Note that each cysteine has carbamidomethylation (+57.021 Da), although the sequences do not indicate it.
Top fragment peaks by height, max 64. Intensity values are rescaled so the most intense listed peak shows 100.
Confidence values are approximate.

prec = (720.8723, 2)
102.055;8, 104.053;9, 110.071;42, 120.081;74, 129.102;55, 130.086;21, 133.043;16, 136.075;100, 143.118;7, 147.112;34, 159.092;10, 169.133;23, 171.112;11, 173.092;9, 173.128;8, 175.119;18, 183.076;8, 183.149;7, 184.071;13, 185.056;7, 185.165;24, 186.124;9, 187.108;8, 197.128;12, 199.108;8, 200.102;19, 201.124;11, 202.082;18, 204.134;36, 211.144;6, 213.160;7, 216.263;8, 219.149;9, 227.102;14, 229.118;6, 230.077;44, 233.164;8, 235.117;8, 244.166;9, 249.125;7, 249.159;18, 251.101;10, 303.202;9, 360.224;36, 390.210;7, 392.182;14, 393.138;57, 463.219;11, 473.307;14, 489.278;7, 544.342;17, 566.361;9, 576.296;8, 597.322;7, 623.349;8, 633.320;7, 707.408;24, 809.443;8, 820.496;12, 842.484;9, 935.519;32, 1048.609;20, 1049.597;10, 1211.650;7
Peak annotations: [(147.11, "y1+ +K"), (204.13, "y2+ +G"), (303.20, "y3+ +V"), (360.22, "y4+ +G"), (473.31, "y5+ +I"), (544.34, "y6+ +A"), (707.41, "y7+ +Y"), (820.50, "y8+ +I"), (935.52, "y9+ +D"), (1048.61, "y10+ +L"), (230.08, "b2+ +ND"), (393.14, "b3+ +Y"), (129.10, "y1-H2O+"), (130.09, "y1-NH3+"), (186.12, "y2-H2O+"), (187.11, "y2-NH3+"), (202.08, "a2+"), (143.12, "IG-CO internal"), (171.11, "IG internal"), (201.12, "LD-CO internal"), (229.12, "LD internal"), (392.18, "DYL internal"), (463.22, "DIYA internal"), (136.08, "imm. Y")]
Best hit: NDYLDIYAIGVGK (high)
Elemental formula: C66H101N15O21
Bonds covered: 11 of 12
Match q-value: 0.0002
From protein: Complement C2 (C2, P06681)
Position in protein: 403-415
Precursor neutral mass: 1439.730 Da
Order taken from the database: N1-D2

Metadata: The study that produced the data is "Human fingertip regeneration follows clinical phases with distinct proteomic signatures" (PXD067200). The specimen is from Homo sapiens. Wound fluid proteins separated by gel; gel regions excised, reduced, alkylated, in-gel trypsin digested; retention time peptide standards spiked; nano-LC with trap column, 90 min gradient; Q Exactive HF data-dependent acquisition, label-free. Conditions of this sample: material: wound fluid; clinical group: fingertip amputation wound; treatment: silicone finger cap. Digestion enzyme: trypsin. Mass spectrometer: Q Exactive HF.